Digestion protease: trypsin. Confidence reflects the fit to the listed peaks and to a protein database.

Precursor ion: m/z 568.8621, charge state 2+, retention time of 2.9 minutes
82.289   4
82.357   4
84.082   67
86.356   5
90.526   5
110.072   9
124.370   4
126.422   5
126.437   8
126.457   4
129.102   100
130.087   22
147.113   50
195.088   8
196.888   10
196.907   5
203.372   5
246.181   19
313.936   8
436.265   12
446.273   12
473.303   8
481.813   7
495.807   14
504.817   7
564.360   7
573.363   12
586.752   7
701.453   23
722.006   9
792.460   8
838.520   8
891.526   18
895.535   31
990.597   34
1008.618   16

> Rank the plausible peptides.
KLGHKVEVVK (0.99)

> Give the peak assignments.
{"84.082": "Imm-K-NH3", "110.072": "Imm-H", "129.102": "y1-H2O", "130.087": "y1-NH3", "147.113": "y1", "195.088": "GH internal", "246.181": "y2", "436.265": "b4", "446.273": "b8²⁺", "495.807": "b9²⁺", "504.817": "y9²⁺", "564.360": "b5", "573.363": "y5", "701.453": "y6", "792.460": "b7", "838.520": "y7", "895.535": "y8", "990.597": "b9", "1008.618": "y9"}

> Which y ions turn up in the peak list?
y1, y2, y5, y6, y7, y8 and y9.

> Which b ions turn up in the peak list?
b4, b5, b7, b8 and b9.

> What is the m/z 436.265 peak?
m/z 436.265 is assigned as b4, that is, the first 4 residues (KLGH), charge 1+.